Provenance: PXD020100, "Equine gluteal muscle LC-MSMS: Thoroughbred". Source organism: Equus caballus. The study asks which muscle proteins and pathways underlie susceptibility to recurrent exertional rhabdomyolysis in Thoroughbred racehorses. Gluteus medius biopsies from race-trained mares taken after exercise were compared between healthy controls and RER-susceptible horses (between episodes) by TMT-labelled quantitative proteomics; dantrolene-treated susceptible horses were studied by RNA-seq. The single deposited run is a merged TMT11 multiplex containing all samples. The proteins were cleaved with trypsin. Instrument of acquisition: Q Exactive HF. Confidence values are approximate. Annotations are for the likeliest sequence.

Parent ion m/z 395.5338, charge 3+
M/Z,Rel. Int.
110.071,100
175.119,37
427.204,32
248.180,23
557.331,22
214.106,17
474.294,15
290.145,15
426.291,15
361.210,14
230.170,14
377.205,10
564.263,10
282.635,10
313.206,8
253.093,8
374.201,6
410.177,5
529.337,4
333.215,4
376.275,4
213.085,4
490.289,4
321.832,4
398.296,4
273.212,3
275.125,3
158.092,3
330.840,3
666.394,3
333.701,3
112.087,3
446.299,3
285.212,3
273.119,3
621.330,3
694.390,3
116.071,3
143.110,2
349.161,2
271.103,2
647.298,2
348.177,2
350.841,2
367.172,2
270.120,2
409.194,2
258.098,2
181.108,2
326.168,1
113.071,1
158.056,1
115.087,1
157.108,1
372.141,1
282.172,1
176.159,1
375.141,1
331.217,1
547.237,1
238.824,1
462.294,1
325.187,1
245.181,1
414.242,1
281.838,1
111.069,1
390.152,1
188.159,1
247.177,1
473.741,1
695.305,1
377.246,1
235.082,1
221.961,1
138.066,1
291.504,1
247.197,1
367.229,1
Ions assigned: 175.119: y_1 +R | 290.145: y_2 +D | 427.204: y_3 +H | 214.106: y_3(2+) | 564.263: y_4 +H | 282.635: y_4(2+) | 695.305: y_5 +M | 377.205: b_1 +[TMT6plex]-M[Oxidation] | 490.289: b_2 +L | 621.330: b_3 +M | 157.108: y_1-H2O | 158.092: y_1-NH3 | 273.119: y_2-NH3 | 409.194: y_3-H2O | 410.177: y_3-NH3 | 547.237: y_4-NH3 | 426.291: b_2-CH4SO | 557.331: b_3-CH4SO | 694.390: b_4-CH4SO | 462.294: a_2 | 374.201: precursor-CH4SO(3+) | 253.093: HD internal | 275.125: HH internal | 390.152: HHD internal | 110.071: immonium H | 112.087: immonium R-NH3 | 230.170: whole tag
Best candidate: [TMT6plex]-M[Oxidation]LMHHDR [0.75]; or [TMT6plex]-MLM[Oxidation]HHDR [0.25]
Localization is not certain.